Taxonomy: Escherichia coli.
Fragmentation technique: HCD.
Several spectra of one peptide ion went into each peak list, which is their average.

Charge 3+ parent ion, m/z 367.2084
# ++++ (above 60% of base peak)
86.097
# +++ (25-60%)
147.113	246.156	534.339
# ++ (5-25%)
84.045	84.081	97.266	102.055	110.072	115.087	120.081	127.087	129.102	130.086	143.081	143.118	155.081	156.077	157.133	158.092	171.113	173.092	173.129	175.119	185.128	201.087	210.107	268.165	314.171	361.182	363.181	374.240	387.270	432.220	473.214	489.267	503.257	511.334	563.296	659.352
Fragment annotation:
175.119  y(1)
246.156  y(2)
361.182  y(3)
432.220  y(4)
503.257  y(5)
185.128  b(2)
314.171  b(3)
158.092  y(1)-17
157.133  a(2)
84.045  Imm-E-18
86.097  Imm-L/I
102.055  Imm-E
Peptide call: LAEVLAAAN(deam)AR
Reliability: 0.99
PTMs: deamidation on N9
Explained intensity: 42%
Protein: Large ribosomal subunit protein bL9 (rplI, P0A7R1)
Residues: 58-68
Taxon: Escherichia coli
Order taken from the database: L1-A2, V4-A6